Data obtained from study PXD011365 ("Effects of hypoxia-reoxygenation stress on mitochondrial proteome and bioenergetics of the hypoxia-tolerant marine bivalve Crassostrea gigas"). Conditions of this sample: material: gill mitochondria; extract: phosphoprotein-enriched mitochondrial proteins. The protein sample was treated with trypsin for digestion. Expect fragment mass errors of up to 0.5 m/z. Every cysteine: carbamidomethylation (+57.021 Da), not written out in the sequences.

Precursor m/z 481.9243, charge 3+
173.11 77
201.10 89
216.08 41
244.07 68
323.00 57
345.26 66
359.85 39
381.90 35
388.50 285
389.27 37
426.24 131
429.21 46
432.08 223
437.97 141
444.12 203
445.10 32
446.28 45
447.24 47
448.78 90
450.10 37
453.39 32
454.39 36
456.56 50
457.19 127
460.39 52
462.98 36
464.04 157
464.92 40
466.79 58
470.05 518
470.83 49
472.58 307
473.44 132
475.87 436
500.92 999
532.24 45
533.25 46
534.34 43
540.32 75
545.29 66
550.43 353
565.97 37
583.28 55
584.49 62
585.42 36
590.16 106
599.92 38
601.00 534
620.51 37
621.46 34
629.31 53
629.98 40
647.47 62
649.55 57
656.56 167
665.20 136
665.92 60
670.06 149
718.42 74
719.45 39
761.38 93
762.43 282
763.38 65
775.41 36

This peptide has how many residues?
15 amino acid residues.

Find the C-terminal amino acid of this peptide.
K, lysine.

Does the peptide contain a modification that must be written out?
Nope.

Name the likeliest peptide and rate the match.
GGETVGNVGKPAVMK, probability 0.98

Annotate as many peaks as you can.
a3 at 216.08, b3 at 244.07, b4 at 345.26, b5-H2O at 426.24, b5 at 444.12, b5 iso1 at 445.10, y9 2+ at 472.58, p-H2O 3+ at 475.87, y10 2+ at 500.92, y5 at 545.29, y11 2+ at 550.43, y12 2+ at 601.00, y13-H2O 2+ or y6-NH3 at 656.56, y13 2+ at 665.20

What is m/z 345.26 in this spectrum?
m/z 345.26 is assigned as b4, that is, the first 4 residues (GGET), charge 1+.

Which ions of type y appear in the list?
y5, y9, y10, y11, y12 and y13.

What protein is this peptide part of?
Microtubule-associated protein RP/EB family member 3 (CGI_10003169, K1QJL6), residues 208 to 222; number of other genes with the same peptide: 6.